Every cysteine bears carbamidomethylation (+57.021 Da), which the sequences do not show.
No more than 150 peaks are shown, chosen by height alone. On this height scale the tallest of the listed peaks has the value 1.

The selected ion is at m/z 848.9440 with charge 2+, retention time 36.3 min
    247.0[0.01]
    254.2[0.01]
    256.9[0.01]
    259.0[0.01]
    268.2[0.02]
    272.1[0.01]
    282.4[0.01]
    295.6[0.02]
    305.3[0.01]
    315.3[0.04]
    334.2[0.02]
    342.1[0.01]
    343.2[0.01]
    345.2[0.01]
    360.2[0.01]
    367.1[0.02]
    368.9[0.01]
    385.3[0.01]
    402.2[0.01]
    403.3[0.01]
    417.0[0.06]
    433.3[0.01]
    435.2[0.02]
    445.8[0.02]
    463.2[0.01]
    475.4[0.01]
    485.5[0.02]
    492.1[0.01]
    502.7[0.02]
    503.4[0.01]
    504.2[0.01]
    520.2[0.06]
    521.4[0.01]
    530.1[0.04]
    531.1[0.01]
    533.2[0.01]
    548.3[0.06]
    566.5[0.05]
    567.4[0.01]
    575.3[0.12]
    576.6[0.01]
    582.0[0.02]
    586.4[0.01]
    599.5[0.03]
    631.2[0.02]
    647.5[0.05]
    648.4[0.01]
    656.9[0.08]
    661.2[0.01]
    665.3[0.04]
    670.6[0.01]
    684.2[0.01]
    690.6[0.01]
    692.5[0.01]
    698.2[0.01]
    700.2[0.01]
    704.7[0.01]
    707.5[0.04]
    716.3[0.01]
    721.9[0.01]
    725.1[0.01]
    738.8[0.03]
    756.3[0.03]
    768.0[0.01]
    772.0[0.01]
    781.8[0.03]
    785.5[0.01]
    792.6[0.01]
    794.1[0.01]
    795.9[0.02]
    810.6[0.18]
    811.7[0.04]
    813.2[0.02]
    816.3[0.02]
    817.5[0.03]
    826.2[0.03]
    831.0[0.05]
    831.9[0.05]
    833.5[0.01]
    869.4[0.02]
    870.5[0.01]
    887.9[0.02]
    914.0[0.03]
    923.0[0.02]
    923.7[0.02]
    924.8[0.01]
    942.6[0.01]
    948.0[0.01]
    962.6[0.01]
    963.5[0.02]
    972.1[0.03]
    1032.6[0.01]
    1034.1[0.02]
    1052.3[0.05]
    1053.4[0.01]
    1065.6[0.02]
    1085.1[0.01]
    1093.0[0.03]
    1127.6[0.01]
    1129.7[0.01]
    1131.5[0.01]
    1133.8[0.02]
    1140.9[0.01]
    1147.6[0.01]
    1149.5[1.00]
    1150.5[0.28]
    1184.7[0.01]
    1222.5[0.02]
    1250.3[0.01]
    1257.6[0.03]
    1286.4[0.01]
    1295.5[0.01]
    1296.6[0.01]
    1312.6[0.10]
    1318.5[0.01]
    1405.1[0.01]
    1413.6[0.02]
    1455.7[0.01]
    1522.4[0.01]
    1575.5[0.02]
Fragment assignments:
y5+: 647.5
y6+: 810.6
y7+: 923.7
y9+: 1149.5
y9++: 575.3
y10+: 1312.6
y10++: 656.9
y11++: 707.5
b5+: 548.3
b7-H2O+: 756.3
a5+: 520.2
y5+ M+1: 648.4
y6+ M+1: 811.7
y7+ M+1: 924.8
y9+ M+1: 1150.5
Interpretation: LGITYPEIYNMQVR
Probability correct: 0.99
Chemical formula: C77H121N19O22S | Monoisotopic mass: 1695.8654 Da | Precursor error: +4.7 ppm | Matched intensity: 56% | Cleavages seen: 6 of 13 | Source protein: Pyruvate, phosphate dikinase (Tb11.02.4150, Q385E1) | Precursor neutral mass: 1695.873 Da | Stretches of unproven order: L1-I3, P6-E7, N10-R14

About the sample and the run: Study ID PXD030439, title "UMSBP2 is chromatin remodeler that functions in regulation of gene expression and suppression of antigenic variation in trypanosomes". This one is from Trypanosoma brucei. The sample: material: cell lysate; treatment: affinity pull-down with TbUMSBP2 bait; extract: high-salt eluate, SDS-PAGE gel band, tryptic digest. The sample was digested using trypsin. Fragmentation was carried out by CID, with LTQ Orbitrap as the instrument. Fragment m/z values are accurate only to about 0.5.